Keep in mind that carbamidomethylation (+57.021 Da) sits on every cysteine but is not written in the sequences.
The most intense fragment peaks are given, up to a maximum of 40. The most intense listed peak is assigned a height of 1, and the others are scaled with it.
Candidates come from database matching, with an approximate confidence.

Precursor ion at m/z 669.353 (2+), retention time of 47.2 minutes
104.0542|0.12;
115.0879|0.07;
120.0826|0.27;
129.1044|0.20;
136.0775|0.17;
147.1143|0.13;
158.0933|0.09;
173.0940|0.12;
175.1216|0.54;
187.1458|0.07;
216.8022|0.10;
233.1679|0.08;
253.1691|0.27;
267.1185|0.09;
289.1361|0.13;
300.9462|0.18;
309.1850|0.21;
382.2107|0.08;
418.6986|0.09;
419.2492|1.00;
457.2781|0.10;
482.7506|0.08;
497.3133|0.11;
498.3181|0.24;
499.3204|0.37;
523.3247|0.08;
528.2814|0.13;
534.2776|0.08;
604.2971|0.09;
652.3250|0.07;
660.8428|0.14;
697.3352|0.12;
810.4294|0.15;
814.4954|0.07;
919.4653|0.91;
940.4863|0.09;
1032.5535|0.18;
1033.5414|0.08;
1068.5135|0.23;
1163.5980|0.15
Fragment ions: imm(M) at 104.0542, imm(Y) at 136.0775, y1-NH3 at 158.0933, y1 at 175.1216, b2-NH3 at 253.1691, y2-NH3 at 289.1361, b3-NH3 at 382.2107, y3 at 419.2492, b4 at 528.2814, y4 at 534.2776, y9-NH3^2 at 604.2971, precursor-NH3^2 at 660.8428, y5 at 697.3352, y6 at 810.4294, b7 at 919.4653, b8 at 1032.5535, y8 at 1068.5135, b9 at 1163.5980
Peptide: LREEIYDLMR, probability 90%
PTMs: none; Intensity explained: 61%; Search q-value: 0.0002; Observed mass: 1336.691 Da

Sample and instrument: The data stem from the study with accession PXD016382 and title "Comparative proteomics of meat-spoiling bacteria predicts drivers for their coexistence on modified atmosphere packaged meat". Recorded for this sample: material: bacterial cells; medium: meat simulation medium; time: exponential growth phase. The digest was prepared with trypsin. MS/MS on Q Exactive HF-X, fragmentation by HCD.